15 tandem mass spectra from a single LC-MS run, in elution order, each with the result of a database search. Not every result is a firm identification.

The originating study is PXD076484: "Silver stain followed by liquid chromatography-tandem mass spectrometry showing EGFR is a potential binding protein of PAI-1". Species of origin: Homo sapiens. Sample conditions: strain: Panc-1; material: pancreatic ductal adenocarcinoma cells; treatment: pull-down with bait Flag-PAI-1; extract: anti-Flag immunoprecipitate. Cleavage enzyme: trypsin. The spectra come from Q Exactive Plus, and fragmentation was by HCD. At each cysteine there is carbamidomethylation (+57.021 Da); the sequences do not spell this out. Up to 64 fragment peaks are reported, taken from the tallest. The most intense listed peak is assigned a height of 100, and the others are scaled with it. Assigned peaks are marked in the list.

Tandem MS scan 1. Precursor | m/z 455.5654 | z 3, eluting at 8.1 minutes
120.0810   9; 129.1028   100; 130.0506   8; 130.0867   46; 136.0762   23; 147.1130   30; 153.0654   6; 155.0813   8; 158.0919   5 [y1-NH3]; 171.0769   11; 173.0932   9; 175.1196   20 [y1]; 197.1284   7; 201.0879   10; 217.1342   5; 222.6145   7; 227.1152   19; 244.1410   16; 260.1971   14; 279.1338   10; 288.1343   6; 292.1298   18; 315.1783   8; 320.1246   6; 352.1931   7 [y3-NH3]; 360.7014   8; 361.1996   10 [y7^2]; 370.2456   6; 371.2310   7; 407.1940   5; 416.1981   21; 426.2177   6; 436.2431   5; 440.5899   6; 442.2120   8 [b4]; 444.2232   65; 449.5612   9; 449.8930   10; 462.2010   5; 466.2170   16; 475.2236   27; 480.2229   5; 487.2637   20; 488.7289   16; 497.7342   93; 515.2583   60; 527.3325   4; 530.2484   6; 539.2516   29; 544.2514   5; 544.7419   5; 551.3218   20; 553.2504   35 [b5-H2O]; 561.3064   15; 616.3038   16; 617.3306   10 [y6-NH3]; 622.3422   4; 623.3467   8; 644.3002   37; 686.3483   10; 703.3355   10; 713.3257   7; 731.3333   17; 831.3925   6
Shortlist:
1) APSWEASAPPPPR isolated at M+2 25%
2) SRQGSLAM[+15.9949]EELK 15%

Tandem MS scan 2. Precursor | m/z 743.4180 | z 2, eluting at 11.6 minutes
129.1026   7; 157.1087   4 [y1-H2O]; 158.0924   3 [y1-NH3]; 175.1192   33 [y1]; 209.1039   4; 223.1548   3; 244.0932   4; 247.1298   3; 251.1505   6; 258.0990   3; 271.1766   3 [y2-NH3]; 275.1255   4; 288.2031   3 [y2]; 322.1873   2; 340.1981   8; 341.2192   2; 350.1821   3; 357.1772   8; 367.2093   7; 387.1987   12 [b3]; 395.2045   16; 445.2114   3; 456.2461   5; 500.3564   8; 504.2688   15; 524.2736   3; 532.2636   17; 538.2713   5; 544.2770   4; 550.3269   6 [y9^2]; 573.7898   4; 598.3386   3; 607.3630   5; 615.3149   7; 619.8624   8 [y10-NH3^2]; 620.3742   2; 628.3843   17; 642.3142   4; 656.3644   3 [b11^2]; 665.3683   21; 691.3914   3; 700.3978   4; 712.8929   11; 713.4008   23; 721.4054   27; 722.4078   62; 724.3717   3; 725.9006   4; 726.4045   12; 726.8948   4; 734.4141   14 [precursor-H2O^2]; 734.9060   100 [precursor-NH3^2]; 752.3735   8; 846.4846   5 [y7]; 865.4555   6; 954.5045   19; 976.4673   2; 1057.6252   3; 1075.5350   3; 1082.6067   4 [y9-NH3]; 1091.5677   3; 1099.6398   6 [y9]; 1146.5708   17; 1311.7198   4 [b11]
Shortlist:
1) TERPRPNTFVIR 80%

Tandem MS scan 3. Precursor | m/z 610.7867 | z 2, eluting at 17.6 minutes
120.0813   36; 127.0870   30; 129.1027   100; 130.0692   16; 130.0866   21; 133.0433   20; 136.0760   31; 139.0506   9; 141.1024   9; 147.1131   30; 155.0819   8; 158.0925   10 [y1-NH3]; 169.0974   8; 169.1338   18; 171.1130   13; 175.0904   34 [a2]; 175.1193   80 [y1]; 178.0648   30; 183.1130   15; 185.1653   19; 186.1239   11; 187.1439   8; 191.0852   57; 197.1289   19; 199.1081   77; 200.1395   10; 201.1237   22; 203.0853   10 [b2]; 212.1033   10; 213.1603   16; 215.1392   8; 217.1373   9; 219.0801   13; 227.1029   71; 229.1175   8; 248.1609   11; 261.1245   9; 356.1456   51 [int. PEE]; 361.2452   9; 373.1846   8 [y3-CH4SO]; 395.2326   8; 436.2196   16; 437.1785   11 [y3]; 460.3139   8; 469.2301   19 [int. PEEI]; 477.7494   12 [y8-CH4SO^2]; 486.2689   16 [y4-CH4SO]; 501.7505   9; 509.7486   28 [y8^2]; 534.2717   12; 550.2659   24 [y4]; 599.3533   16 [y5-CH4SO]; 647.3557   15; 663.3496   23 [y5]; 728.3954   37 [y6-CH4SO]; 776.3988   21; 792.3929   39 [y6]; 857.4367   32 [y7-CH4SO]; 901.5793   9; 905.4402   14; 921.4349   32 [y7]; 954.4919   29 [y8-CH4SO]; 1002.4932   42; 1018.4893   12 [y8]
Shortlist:
1) MAPEEIIM[+15.9949]DR 90%
2) M[+15.9949]APEEIIMDR 10%
Modifications: oxidation on M8; Error: +0.9 ppm

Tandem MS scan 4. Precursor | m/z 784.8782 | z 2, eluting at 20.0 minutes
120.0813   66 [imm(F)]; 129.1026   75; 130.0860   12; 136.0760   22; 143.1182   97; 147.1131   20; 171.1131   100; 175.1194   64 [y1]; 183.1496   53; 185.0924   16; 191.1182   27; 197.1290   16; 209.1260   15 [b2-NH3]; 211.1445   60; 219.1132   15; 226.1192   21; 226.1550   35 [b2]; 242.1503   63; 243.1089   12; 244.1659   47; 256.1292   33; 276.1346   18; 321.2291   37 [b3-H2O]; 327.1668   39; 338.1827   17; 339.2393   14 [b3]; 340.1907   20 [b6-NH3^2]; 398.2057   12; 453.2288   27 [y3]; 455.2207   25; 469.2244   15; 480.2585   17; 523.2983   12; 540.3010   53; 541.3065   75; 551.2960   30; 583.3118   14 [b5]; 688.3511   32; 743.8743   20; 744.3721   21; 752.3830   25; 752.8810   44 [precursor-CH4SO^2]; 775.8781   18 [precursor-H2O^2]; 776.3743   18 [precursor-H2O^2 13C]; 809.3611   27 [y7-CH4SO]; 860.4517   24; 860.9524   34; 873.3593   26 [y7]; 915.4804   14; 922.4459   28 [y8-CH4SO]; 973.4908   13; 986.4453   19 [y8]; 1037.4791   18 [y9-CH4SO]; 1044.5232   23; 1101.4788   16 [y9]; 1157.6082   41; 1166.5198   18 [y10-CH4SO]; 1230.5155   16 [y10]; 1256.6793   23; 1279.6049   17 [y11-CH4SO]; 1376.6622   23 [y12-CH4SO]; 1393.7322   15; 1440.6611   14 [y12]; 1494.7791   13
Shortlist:
1) KPLEN[+0.9840]LGM[+15.9949]TDMFR 55%
2) KPLEN[+0.9840]LGMTDM[+15.9949]FR 45%

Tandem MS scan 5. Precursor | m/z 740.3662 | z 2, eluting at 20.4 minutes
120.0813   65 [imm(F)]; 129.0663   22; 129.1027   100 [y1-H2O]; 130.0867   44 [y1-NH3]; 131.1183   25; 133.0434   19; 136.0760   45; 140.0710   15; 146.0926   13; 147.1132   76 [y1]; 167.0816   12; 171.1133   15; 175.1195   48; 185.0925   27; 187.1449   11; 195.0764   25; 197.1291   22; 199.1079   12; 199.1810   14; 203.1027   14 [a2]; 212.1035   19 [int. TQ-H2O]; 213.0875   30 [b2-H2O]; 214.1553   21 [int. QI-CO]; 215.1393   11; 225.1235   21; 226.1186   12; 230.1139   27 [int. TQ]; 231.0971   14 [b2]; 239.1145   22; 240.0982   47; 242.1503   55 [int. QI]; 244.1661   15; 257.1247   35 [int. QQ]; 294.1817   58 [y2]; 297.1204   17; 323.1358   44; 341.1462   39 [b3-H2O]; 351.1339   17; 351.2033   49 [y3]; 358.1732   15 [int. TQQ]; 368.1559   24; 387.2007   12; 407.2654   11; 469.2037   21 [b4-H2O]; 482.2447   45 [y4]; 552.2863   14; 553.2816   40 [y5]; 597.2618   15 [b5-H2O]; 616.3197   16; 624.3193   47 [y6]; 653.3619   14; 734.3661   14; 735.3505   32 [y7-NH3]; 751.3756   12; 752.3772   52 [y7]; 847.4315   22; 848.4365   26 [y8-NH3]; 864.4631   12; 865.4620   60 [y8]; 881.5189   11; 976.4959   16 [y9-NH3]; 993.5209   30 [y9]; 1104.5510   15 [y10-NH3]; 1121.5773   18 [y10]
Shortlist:
1) ETQQQIQAAMGFK 99%
Modifications: none; Error: -0.6 ppm; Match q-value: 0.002

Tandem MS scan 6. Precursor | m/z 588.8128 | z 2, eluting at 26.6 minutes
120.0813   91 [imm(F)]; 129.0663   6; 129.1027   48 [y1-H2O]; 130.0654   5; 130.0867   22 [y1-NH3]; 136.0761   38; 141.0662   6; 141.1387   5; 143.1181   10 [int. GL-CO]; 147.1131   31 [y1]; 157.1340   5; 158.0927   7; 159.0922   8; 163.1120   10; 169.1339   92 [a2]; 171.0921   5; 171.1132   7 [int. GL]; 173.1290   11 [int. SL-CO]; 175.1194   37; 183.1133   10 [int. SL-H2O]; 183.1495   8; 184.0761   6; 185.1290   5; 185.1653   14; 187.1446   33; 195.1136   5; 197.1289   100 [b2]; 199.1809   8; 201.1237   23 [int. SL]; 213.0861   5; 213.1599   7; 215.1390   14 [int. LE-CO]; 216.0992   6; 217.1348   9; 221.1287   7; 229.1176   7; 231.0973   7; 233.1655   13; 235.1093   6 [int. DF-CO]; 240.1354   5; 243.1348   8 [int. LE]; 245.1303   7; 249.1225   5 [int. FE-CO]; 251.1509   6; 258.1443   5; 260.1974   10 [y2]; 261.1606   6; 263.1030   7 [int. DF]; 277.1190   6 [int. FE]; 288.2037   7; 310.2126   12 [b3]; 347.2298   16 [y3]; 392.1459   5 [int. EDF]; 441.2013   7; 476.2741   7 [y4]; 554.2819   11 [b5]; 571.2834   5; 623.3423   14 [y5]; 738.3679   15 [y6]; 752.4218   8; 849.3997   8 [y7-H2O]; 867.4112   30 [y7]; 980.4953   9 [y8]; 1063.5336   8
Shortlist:
1) [+26.0157]-LGLEDFESLK 75%

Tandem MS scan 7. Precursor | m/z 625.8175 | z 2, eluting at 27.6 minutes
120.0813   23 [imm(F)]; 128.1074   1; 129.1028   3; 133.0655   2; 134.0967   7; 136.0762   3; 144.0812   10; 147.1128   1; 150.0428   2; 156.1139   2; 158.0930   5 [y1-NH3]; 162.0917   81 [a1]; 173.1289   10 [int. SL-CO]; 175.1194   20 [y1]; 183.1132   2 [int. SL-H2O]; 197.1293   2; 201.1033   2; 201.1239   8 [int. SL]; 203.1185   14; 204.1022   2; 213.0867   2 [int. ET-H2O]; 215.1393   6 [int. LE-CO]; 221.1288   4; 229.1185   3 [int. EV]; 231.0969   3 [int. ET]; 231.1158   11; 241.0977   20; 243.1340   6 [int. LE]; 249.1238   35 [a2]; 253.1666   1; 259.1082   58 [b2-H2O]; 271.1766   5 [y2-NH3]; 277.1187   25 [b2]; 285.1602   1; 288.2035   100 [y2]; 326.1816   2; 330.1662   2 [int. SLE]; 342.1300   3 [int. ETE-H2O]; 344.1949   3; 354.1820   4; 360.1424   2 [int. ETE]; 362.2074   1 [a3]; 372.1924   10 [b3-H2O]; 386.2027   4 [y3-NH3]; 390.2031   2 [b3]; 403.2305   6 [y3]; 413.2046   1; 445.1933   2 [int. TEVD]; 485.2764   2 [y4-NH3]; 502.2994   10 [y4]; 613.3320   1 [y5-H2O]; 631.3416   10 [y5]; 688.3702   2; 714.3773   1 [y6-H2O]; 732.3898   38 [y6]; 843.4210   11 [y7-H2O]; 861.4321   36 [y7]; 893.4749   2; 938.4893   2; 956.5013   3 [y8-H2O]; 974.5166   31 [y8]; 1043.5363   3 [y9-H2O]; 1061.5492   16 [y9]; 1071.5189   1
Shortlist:
1) [+42.0106]-FSLETEVDLR 85%
Modifications: acetylation on the N-terminus; Error: +1.1 ppm; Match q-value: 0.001

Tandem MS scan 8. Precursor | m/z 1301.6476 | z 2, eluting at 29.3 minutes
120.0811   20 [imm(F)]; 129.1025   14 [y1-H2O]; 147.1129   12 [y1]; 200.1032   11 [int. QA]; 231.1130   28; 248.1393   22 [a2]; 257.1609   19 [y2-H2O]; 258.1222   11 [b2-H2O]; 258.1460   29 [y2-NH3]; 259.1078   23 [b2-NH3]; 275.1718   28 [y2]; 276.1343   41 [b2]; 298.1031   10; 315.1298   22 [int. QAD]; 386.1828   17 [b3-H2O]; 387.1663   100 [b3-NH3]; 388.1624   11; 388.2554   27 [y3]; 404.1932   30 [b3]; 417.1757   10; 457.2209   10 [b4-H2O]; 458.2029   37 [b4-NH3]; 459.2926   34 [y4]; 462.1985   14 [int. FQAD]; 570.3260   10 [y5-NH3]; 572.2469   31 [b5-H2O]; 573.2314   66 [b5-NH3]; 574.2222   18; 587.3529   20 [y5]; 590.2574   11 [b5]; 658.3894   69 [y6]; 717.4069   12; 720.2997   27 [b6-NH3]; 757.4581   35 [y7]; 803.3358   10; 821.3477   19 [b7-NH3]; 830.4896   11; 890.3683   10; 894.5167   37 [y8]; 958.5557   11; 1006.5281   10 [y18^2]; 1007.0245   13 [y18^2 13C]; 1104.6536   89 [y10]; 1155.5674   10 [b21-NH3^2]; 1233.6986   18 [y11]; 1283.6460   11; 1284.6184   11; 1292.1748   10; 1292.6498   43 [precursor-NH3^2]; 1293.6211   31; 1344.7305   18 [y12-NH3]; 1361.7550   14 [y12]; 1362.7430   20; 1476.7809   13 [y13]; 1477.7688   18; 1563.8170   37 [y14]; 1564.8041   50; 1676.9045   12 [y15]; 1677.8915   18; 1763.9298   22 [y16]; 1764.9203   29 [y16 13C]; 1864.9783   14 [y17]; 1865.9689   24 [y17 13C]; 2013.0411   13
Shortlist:
1) QFQADFTSLSDQEPLHVAQALQK isolated at M+1 40%
2) QFQADFTSLSDQ[+0.9840]EPLHVAQALQK 40%

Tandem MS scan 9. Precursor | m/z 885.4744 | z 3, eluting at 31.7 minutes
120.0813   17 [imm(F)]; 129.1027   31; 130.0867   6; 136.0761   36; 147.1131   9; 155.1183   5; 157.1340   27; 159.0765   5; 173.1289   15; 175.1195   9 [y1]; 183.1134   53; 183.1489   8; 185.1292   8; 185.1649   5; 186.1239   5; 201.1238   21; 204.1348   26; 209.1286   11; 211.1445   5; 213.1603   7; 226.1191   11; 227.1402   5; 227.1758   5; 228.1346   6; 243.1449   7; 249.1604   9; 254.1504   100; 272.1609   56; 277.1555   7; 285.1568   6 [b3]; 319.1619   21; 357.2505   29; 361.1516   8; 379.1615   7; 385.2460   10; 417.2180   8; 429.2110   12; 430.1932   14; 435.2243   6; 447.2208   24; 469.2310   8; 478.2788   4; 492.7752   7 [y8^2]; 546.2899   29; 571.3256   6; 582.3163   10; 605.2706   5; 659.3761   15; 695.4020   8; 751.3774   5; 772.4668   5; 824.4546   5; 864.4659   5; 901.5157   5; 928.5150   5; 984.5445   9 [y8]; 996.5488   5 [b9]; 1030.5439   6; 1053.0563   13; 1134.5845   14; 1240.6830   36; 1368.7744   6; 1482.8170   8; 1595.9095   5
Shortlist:
1) NGLLVIRDDPEGLEFPWGPKPFR isolated at M+2 40%

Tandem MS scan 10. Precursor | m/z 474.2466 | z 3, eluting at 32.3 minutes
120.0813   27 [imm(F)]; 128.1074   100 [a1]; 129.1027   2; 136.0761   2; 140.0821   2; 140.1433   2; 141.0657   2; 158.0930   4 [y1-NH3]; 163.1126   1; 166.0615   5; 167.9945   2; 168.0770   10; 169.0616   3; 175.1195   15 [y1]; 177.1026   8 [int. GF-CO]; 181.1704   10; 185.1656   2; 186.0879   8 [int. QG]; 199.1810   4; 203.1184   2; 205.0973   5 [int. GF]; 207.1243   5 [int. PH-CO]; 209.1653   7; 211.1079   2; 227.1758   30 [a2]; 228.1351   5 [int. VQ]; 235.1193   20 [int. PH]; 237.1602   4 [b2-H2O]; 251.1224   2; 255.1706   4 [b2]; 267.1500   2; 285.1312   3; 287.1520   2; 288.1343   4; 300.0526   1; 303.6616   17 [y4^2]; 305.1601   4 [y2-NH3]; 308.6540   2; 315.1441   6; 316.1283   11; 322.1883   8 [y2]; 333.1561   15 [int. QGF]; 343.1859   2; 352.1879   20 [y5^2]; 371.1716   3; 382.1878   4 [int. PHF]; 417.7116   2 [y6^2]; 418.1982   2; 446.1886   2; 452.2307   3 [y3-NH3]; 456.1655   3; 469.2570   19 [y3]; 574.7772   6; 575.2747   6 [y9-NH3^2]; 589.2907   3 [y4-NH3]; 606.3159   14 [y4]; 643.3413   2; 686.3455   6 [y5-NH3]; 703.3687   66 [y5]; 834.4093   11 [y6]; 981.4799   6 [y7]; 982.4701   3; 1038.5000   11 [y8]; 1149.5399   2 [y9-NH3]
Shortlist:
1) [+42.0106]-LVQGFMPHFFR 85%
Modifications: acetylation on the N-terminus; Error: +4.1 ppm; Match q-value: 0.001

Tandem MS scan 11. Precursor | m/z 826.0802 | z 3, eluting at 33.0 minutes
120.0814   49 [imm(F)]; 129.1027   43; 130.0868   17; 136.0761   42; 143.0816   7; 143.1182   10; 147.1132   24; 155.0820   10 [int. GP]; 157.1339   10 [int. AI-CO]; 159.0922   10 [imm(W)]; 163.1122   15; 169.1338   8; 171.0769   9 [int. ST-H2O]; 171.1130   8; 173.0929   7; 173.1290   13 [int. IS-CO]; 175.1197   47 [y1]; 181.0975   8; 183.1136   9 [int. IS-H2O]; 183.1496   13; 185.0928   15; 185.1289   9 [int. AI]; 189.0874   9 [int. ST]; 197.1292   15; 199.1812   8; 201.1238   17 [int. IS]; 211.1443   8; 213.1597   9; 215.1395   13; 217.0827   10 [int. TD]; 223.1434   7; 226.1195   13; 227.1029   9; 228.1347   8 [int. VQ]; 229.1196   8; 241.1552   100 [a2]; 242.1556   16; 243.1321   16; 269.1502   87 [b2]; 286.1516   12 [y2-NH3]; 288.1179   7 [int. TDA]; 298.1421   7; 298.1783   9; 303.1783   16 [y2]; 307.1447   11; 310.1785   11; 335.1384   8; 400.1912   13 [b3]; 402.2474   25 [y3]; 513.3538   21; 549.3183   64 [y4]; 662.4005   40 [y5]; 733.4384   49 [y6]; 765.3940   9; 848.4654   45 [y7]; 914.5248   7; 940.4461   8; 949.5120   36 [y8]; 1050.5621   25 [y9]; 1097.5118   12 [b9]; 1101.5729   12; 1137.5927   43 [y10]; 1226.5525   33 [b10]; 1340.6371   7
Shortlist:
1) [+26.0157]-ELMGPWNKDEISTTDAIFVQR 85%
Modifications: an acetaldehyde adduct on the N-terminus; Error: +3.4 ppm; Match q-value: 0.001

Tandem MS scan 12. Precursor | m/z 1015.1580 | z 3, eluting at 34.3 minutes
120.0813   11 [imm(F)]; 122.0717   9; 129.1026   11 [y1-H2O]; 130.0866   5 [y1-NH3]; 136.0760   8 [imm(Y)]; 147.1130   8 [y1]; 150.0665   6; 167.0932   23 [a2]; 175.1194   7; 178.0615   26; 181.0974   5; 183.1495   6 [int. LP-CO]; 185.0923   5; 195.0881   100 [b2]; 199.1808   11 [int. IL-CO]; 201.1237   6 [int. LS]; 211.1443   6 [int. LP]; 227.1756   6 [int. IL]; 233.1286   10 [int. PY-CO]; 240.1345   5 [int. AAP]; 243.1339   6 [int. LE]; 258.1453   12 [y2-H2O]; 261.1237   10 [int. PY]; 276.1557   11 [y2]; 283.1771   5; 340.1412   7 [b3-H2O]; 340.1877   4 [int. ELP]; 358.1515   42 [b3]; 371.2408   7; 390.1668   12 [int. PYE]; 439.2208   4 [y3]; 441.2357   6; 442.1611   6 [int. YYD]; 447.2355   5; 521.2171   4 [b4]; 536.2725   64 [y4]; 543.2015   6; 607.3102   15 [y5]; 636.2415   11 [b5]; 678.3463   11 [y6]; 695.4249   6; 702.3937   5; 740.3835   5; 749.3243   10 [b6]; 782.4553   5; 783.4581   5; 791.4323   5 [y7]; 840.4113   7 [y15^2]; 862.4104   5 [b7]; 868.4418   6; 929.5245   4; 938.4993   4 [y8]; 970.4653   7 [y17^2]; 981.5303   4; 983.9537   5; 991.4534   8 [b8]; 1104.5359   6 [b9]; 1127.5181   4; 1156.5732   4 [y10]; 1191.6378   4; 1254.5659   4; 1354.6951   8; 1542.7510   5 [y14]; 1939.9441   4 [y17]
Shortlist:
1) GHYYDILELPYHGDTLSMFIAAPYEK 99%
Modifications: none; Error: +1.6 ppm; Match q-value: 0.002

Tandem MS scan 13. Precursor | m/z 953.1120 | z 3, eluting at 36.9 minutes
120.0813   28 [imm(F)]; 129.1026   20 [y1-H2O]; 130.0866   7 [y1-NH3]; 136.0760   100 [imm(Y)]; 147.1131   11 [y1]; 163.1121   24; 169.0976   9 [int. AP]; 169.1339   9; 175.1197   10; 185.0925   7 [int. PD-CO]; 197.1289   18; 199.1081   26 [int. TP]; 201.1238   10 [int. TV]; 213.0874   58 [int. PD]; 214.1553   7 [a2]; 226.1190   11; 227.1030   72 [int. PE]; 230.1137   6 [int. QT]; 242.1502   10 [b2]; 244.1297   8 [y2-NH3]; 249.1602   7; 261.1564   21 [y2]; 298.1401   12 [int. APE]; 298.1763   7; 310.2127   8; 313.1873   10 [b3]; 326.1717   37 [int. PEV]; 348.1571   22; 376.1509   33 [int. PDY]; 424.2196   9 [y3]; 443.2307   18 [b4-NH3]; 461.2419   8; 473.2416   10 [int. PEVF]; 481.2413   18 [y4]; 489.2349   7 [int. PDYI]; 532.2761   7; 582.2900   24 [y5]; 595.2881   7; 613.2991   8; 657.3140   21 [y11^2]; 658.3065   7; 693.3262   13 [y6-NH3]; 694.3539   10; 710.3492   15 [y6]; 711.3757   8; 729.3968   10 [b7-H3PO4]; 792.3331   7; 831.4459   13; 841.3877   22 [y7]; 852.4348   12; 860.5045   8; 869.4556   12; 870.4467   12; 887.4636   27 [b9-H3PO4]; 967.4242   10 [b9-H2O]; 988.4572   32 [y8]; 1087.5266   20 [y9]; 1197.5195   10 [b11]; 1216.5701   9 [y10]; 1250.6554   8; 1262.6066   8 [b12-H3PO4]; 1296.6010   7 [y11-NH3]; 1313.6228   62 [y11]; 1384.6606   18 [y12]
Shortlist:
1) QLAFS[+79.9663]TVGTPDYIAPEVFMQTGYNK 45%
2) QLAFST[+79.9663]VGTPDYIAPEVFMQTGYNK 30%
3) QLAFSTVGT[+79.9663]PDYIAPEVFMQTGYNK 20%

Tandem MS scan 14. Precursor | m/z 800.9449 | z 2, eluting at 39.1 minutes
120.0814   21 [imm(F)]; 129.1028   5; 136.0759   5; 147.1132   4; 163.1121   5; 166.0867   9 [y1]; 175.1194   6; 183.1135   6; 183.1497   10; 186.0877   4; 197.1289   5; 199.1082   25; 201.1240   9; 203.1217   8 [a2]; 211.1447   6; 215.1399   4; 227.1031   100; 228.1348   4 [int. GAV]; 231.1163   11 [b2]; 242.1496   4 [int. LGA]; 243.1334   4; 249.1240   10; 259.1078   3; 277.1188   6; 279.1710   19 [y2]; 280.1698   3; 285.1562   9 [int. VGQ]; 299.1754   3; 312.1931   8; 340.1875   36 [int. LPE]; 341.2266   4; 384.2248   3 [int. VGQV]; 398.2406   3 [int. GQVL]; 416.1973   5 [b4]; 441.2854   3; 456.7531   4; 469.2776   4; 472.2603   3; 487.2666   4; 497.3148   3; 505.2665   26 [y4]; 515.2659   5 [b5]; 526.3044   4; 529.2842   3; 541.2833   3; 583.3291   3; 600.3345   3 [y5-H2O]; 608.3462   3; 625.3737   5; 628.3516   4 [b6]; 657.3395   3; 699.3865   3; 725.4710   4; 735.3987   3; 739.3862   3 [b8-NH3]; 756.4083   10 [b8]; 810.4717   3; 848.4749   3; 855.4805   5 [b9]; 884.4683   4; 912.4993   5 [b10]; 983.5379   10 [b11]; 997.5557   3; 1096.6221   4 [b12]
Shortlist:
1) MVGQVLGAVGALPEIF 99%
Modifications: none; Error: +3.6 ppm; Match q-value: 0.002

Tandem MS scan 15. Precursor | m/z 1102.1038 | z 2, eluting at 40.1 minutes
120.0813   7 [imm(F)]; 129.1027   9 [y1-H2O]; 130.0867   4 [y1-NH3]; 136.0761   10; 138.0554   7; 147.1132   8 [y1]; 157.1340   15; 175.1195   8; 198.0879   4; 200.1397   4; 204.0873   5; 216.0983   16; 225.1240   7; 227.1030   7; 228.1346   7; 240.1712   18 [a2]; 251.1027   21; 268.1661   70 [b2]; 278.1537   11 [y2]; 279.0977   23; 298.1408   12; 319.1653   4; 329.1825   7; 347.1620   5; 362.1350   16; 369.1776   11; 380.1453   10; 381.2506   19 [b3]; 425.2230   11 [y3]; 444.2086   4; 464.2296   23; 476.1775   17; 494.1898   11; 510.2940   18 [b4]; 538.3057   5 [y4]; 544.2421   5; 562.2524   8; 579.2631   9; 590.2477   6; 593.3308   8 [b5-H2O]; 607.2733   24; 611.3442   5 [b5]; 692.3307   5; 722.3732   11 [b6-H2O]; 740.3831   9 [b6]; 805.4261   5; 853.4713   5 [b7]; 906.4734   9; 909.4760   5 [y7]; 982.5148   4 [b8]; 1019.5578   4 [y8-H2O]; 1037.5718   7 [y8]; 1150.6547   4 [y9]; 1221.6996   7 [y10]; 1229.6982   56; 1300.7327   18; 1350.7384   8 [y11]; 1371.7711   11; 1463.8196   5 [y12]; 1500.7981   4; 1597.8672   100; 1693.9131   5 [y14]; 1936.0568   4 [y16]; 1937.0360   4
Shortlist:
1) [+26.0157]-LQLETEIEALKEELLFMK 85%
Modifications: an acetaldehyde adduct on the N-terminus; Error: +3.3 ppm; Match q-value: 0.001